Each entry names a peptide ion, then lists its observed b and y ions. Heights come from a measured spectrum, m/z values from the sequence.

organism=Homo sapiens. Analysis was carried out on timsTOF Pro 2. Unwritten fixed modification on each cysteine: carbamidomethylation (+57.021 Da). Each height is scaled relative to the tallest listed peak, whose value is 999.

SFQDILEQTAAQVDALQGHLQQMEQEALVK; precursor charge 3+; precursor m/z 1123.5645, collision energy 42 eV
1) 246.181 141 [y2]
2) 363.166 633 [b3]
3) 478.193 760 [b4]
4) 591.277 746 [b5]
5) 687.404 760 [y6]
6) 704.361 999 [b6]
7) 755.888 900 [y13^2]
8) 833.404 859 [b7]
9) 961.463 915 [b8]
10) 969.491 141 [y17^2]
11) 1019.025 661 [y18^2]
12) 1062.510 169 [b9]
13) 1075.545 141 [y9]
14) 1083.055 464 [y19^2]
15) 1083.545 141 [b20^2]
16) 1118.573 619 [y20^2]
17) 1133.547 141 [b10]
18) 1147.574 788 [b21^2]
19) 1154.092 141 [y21^2]
20) 1204.584 788 [b11]
21) 1204.616 943 [y22^2]
22) 1211.604 141 [b22^2]
23) 1268.645 310 [y23^2]
24) 1332.643 155 [b12]
25) 1333.166 366 [y24^2]
26) 1389.708 676 [y25^2]
27) 1446.250 324 [y26^2]
28) 1503.764 141 [y27^2]
29) 1567.793 141 [y28^2]

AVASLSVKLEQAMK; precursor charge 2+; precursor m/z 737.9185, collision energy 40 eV
1) 278.153 512 [y2]
2) 329.182 317 [b4]
3) 349.190 292 [y3]
4) 442.266 244 [b5]
5) 477.249 779 [y4]
6) 529.298 634 [b6]
7) 606.292 317 [y5]
8) 628.366 292 [b7]
9) 719.376 609 [y6]
10) 847.471 707 [y7]
11) 946.539 560 [y8]
12) 1033.571 536 [y9]
13) 1126.647 268 [b11]
14) 1233.687 536 [y11]
15) 1304.724 999 [y12]

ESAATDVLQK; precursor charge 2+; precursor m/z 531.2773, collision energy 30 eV
1) 275.171 400 [y2]
2) 288.119 690 [b3]
3) 388.255 981 [y3]
4) 487.324 472 [y4]
5) 602.351 726 [y5]
6) 703.398 999 [y6]
7) 774.436 182 [y7]
8) 845.473 636 [y8]
9) 932.505 708 [y9]

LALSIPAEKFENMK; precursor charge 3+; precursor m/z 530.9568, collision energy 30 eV
1) 278.153 638 [y2]
2) 298.213 238 [b3]
3) 385.245 438 [b4]
4) 498.745 333 [y8^2]
5) 521.239 200 [y4]
6) 547.271 999 [y9^2]
7) 603.813 276 [y10^2]
8) 668.307 485 [y5]
9) 796.402 105 [y6]
10) 925.445 390 [y7]
11) 996.482 105 [y8]
12) 1093.535 523 [y9]

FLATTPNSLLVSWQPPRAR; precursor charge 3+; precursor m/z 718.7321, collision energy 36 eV
1) 246.156 999 [y2]
2) 261.160 280 [b2]
3) 332.197 546 [b3]
4) 433.245 280 [b4]
5) 499.270 693 [y8^2]
6) 596.363 266 [y5]
7) 605.346 320 [y10^2]
8) 705.404 320 [y12^2]
9) 762.426 533 [y13^2]
10) 810.952 759 [y14^2]
11) 861.476 813 [y15^2]
12) 912.000 173 [y16^2]
13) 947.518 160 [y17^2]
14) 1004.060 786 [y18^2]